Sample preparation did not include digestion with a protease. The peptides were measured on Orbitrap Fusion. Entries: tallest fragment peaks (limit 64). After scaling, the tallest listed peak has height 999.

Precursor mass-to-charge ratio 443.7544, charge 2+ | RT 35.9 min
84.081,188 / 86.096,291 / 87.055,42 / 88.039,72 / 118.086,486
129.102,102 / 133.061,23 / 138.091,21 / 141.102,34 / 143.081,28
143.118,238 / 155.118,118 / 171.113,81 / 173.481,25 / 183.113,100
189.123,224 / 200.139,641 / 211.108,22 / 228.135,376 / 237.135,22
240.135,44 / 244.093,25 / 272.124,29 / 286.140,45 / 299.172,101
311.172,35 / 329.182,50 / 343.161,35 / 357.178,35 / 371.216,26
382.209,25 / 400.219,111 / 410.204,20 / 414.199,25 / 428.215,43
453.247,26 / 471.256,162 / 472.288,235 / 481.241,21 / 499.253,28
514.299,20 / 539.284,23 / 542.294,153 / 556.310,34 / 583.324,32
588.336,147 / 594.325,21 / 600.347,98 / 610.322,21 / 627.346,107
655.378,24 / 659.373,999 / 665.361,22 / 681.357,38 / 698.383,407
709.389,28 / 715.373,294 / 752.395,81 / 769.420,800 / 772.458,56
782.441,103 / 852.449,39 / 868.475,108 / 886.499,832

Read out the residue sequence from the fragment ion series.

Given a precursor m/z of 443.7544 and a charge of 2+, the neutral mass equals 885.494 Da.

The y series is read from the C-terminus and starts from water plus a proton (19.018):
y1 118.086: +99.068 = V
y2 189.123: +71.037 = A
y(n) 588.336: +399.213 = unidentified residues
y(n) 659.373: +71.037 = A
y(n) 772.458: +113.085 = L/I
Remainder from the last y ion to MH+: 114.04 = N

b ladder from the N-terminus, baseline proton = 1.007:
b2 228.135: +227.128 = a mass that would fit A + R, or L/I + N, or Q + V
b3 299.172: +71.037 = A
b5 556.310: +257.138 = a mass that would fit E + K, or R + T
b6 627.346: +71.036 = A
b7 698.383: +71.037 = A
b8 769.420: +71.037 = A
What is left from the last b ion to MH+ less water: 99.07 = V

Result: NLA[257.138]AAAV, incomplete where a mass is shown. L = Leu or Ile.

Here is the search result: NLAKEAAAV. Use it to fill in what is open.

257.138 = KE (calculated 257.138)
Total: 885.492 Da calculated, 885.494 Da from the precursor.

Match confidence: near certain
Fragment annotation: {"84.08": "Imm-K-NH3", "86.10": "Imm-L/I", "87.06": "a1", "118.09": "y1", "143.08": "int. AA", "171.11": "y2-H2O", "189.12": "y2", "200.14": "a2", "211.11": "b2-NH3", "228.14": "b2", "272.12": "int. EAA", "299.17": "b3", "311.17": "int. AKE-H2O", "329.18": "int. AKE", "343.16": "int. EAAA", "400.22": "int. AKEA", "539.28": "b5-NH3", "556.31": "b5", "588.34": "y6", "610.32": "b6-NH3", "627.35": "b6", "659.37": "y7", "681.36": "b7-NH3", "698.38": "b7", "752.40": "b8-NH3", "769.42": "b8", "772.46": "y8", "886.50": "p"}